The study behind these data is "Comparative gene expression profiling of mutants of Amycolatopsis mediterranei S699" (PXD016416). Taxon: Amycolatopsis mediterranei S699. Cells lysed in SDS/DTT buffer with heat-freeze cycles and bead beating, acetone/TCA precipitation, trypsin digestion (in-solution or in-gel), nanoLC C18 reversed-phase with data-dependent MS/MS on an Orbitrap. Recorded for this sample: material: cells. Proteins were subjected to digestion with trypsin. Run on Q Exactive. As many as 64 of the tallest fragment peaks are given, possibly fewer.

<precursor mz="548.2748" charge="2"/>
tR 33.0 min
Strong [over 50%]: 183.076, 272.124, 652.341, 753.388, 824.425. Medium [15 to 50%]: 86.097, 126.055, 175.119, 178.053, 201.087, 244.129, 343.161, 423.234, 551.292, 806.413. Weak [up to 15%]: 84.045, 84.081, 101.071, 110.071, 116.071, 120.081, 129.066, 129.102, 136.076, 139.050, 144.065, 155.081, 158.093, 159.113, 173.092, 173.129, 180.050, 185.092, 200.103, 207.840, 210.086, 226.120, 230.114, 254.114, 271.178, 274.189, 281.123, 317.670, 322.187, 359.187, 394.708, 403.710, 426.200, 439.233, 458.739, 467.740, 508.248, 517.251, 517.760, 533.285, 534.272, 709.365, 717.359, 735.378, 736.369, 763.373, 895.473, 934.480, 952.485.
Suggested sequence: [Acetyl]-TGAATTQTFR
Probability correct: 99%
Next best: none
PTMs: acetylation on the N-terminus; Formula: C46H74N14O17; Precursor error: -0.5 ppm; Intensity explained: 74%; Bond coverage: 9 of 9; Taxon: Amycolatopsis mediterranei; Observed mass: 1094.535 Da; Order not shown by the fragments: none
Fragment annotation: Imm-Q-NH3 (84.045); Imm-Q (101.071); a1 (116.071); Imm-F (120.081); int GA (129.066); b1 (144.065); y1-NH3 (158.093); a2 (173.092); y1 (175.119); b2-H2O (183.076); int GAA (200.103); b2 (201.087); int TQ (230.114); a3 (244.129); b3-H2O (254.114); b3 (272.124); y5-H2O^2 (317.670); y2 (322.187); b4 (343.161); y7-H2O^2 (403.710); y3 (423.234); b5-H2O (426.200); y8-H2O^2 (439.233); y9-H2O^2 (467.740); y4-H2O (533.285); y4-NH3 (534.272); y4 (551.292); y5 (652.341); y6-H2O (735.378); y6 (753.388); y7-H2O (806.413); y7 (824.425); y9-H2O (934.480); y9 (952.485)